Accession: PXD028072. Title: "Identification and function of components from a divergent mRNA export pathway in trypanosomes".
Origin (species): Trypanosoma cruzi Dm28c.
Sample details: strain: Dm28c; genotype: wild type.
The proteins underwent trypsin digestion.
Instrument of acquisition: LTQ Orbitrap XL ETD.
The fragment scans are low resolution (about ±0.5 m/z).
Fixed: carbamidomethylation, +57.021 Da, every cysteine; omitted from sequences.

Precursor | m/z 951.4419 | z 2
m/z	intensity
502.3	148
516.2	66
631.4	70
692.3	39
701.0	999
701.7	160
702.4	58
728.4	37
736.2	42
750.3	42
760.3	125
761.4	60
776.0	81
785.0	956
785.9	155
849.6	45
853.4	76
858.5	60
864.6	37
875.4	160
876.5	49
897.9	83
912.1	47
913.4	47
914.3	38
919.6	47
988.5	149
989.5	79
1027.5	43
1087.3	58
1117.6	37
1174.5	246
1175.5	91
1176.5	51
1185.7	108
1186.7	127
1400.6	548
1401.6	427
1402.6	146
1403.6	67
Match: FGEPAPEGELDEDEVLR, firm, 99%
Modifications: none | Molecular formula: C82H124N20O32 | Matched intensity: 76% | Cleavages seen: 10 of 16 | Neutral mass: 1900.869 Da | Order not shown by the fragments: F1-E3, P6-E7, E14-R17
Peak identities: 701.0 = y12++, 785.0 = y14++, 1400.6 = y12, 1401.6 = y12 M+1, 1174.5 = y10, 875.4 = y7, 988.5 = y8, 502.3 = b5, 760.3 = y6, 1175.5 = y10 M+1, 776.0 = y14-H2O++, 989.5 = y8 M+1, 631.4 = y5, 516.2 = y4, 761.4 = y6 M+1, 858.5 = y7-NH3, 876.5 = y7 M+1, 1027.5 = b10, 736.2 = y13++, 914.3 = b9, 728.4 = b7, 1117.6 = y9